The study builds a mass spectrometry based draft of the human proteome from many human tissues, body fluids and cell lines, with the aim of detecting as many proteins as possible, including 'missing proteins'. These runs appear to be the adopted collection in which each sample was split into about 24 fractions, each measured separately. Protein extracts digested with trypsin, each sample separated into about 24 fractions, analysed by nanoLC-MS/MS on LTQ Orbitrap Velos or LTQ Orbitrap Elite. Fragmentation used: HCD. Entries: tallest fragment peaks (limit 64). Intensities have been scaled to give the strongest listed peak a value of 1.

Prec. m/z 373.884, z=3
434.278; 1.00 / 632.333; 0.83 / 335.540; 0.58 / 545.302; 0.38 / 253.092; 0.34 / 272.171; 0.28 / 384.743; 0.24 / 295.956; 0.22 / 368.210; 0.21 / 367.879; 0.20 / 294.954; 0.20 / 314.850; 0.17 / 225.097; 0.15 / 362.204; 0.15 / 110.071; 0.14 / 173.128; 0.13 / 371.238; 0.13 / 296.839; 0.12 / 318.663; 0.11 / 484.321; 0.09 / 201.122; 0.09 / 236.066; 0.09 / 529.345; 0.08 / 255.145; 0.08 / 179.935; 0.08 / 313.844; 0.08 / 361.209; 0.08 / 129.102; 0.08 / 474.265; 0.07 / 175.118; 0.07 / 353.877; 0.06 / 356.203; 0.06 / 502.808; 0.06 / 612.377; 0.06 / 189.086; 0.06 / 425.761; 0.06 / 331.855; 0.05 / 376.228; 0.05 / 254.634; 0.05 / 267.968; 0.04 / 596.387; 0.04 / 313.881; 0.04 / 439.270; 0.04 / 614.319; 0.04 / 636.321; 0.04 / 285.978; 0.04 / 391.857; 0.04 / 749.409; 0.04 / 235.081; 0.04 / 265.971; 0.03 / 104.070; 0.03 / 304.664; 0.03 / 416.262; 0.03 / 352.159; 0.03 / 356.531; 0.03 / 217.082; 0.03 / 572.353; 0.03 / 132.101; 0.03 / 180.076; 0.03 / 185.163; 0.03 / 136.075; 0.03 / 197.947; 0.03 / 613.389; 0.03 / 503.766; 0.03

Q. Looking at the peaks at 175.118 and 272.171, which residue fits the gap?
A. The difference is 97.053, which corresponds to proline (P), residue mass 97.053.

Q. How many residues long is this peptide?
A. The peptide is 9 residues long.

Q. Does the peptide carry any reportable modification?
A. None.

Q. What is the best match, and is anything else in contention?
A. DHVRQLVPR
Reliability: near certain

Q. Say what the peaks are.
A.
* 110.071 = immonium H
* 175.118 = y1
* 225.097 = a2
* 235.081 = b2-H2O
* 253.092 = b2
* 254.634 = b4++
* 255.145 = y2-NH3
* 272.171 = y2
* 318.663 = b5++
* 335.540 = y8+++
* 352.159 = b3
* 367.879 = prec-H2O+++
* 368.210 = prec-NH3+++
* 371.238 = y3
* 376.228 = y6-NH3++
* 384.743 = y6++
* 425.761 = y7-NH3++
* 434.278 = y7++
* 484.321 = y4
* 502.808 = y8++
* 612.377 = y5
* 636.321 = b5
* 749.409 = b6